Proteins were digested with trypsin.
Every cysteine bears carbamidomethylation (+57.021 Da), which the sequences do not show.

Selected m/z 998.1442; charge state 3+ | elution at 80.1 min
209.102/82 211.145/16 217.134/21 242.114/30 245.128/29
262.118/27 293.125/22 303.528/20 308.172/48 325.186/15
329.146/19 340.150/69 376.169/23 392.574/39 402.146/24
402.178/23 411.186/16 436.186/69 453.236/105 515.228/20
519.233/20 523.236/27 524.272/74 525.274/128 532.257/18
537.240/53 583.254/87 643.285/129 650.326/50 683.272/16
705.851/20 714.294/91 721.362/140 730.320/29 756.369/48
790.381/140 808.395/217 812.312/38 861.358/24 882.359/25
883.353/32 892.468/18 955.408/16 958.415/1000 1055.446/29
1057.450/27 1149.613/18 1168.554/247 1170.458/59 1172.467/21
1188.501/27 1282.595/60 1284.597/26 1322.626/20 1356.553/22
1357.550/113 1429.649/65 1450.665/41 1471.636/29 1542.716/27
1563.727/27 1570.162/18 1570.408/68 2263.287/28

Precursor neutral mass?
2991.411 Da, from (m/z − 1.00728) × 3.

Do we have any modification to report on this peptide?
None.

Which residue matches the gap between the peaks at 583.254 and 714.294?
Gap 131.040: methionine (M), residue mass 131.040.

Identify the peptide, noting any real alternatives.
AHVNDLASPGSCLQLFNPIPFMFCEK
Match confidence: 0.99

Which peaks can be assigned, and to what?
209.102 b2; 211.145 internal PI; 217.134 internal PF-CO; 242.114 internal SPG; 245.128 internal PF; 262.118 internal FN; 308.172 b3; 325.186 internal NPI; 329.146 internal VND; 376.169 internal PFM; 402.146 internal PGSC; 402.178 internal CLQ; 436.186 y3; 515.228 internal PGSCL; 519.233 b5-H2O; 523.236 internal PFMF; 537.240 b5; 583.254 y4; 643.285 internal PGSCLQ; 650.326 b6; 683.272 internal PFMFC; 714.294 y5; 721.362 b7; 790.381 b8-H2O; 808.395 b8; 812.312 internal PFMFCE; 861.358 y6; 958.415 y7; 1168.554 y9; 1282.595 y10; 1322.626 b13; 1429.649 y11; 1450.665 b14

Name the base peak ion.
Ion y7 is the peak at m/z 958.415: the last 7 residues (PFMFCEK), charge 1+.

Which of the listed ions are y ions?
y3, y4, y5, y6, y7, y9, y10 and y11.

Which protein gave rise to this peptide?
Putative collagen alpha-1(V) chain (G4V8A8), residues 1582 to 1607.

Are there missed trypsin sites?
Missed sites: 0.